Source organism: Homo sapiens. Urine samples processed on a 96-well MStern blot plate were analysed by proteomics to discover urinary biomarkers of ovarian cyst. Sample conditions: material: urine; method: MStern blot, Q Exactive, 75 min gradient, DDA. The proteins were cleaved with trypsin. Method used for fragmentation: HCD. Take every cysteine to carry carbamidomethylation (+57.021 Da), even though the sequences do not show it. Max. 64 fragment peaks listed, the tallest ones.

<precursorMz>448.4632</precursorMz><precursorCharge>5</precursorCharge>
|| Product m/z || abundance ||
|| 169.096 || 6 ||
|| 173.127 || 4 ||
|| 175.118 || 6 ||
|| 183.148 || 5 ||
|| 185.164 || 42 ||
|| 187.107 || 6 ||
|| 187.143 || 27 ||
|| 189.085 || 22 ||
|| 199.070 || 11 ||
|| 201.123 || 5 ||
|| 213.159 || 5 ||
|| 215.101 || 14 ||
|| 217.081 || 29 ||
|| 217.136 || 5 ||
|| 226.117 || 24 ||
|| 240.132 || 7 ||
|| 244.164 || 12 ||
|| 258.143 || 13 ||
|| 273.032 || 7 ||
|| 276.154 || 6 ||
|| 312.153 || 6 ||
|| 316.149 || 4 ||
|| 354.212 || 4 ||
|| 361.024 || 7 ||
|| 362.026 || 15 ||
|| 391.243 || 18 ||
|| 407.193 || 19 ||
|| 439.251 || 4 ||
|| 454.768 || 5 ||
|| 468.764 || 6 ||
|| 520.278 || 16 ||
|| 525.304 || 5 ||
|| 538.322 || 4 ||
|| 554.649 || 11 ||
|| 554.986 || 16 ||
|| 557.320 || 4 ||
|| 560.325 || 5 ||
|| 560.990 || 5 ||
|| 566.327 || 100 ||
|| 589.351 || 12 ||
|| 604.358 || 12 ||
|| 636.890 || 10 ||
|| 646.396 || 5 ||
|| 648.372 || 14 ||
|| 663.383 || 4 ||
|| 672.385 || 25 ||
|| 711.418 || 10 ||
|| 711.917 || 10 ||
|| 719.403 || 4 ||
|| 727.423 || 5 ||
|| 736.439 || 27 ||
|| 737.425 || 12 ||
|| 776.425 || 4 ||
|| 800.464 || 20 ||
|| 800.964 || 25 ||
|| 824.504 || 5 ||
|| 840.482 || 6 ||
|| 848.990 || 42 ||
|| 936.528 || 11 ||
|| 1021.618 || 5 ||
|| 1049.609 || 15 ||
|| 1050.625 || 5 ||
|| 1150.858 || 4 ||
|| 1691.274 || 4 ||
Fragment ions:
276.154: y(2) +EK
407.193: y(3) +M
520.278: y(4) +L
648.372: y(5) +K
672.385: y(11)^2
736.439: y(12)^2 +K
800.464: y(13)^2 +Q
848.990: y(14)^2 +P
566.327: y(14)^3
213.159: b(2) +LV
258.143: y(2)-18
663.383: y(11)-18^2
727.423: y(12)-18^2
840.482: y(14)-17^2
185.164: a(2)
560.325: parent^4
173.127: int. SI-28
187.107: int. VD-28
189.085: int. DT-28
199.070: int. DT-18
201.123: int. SI
215.101: int. VD
217.081: int. DT
226.117: int. PQ
316.149: int. VDT
354.212: int. PQK
800.964: y(13)^2 iso1
First choice: LVDTLPQKPRESIIKLMEK (confident)
Precursor mass error: -0.9 ppm
Protein: Uteroglobin (SCGB1A1, P11684)
Species: Homo sapiens
Precursor neutral mass: 2237.280 Da
Order not fixed by the main ion series: L1-V2, D3-L5, P9-I14, E18-K19